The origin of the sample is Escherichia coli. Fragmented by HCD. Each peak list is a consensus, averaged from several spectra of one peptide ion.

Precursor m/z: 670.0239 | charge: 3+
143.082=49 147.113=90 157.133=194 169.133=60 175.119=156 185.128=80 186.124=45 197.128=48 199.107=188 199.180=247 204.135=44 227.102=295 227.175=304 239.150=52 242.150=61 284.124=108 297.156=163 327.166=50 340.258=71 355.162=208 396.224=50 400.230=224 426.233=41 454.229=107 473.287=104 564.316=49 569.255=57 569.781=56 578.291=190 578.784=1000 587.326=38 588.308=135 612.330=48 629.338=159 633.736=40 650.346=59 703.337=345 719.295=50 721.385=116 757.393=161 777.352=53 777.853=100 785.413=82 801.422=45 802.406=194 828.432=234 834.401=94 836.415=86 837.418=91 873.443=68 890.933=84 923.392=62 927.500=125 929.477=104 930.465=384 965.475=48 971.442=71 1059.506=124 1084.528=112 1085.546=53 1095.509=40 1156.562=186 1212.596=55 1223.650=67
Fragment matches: y1 +R (175.119), y3 +PQ (400.230), y5 +TQ (629.338), y6 +Q (757.393), y7 +A (828.432), y8 +V (927.500), y11 +PAQ (1223.650), y11²⁺ (612.330), b2 +AA (143.082), b3 +V (242.150), b9 (785.413)
Rank 1: AAVTSNVAAPAQVAQTQPQR
Posterior probability: 90%
Share of listed intensity explained: 17%
Species: Escherichia coli